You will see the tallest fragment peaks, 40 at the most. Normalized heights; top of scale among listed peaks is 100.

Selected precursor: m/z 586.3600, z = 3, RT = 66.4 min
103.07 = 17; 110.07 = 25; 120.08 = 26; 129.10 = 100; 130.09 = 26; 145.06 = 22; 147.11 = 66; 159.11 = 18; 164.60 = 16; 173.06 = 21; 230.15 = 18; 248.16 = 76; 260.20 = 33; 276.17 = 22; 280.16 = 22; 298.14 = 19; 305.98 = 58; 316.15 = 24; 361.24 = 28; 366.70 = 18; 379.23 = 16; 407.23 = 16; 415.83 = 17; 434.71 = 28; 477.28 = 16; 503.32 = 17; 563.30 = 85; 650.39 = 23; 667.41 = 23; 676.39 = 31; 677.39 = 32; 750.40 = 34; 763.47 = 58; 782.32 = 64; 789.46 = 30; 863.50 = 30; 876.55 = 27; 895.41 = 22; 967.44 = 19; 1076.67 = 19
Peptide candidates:
1. QPVVASVSLLIFKDLK | 99%
Modified residues: none; Molecular formula: C83H141N19O22; Precursor error: +4.7 ppm; Bonds covered: 8 of 15; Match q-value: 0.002; Protein: Enoyl-[acyl-carrier-protein] reductase, mitochondrial (MECR, Q9BV79); Residues: 291-306; Species: Homo sapiens; Observed mass: 1756.058 Da
Ions assigned:
y1	147.11
y2	260.20
y4	503.32
y5	650.39
y6	763.47
y7	876.55
y9	1076.67
y12++	667.41
y1-H2O	129.10
y1-NH3	130.09
b4-NH3	407.23
b5-H2O	477.28
b9-H2O	863.50
imm. F	120.08

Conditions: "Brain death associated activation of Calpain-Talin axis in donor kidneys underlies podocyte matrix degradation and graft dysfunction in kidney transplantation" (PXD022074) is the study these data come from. The analysed material came from Homo sapiens. Conditions of this sample: run type: fraction series; material: kidney cortex biopsy, pooled; fraction: gel slice 16. The protease here was trypsin. Data acquired on Q Exactive HF.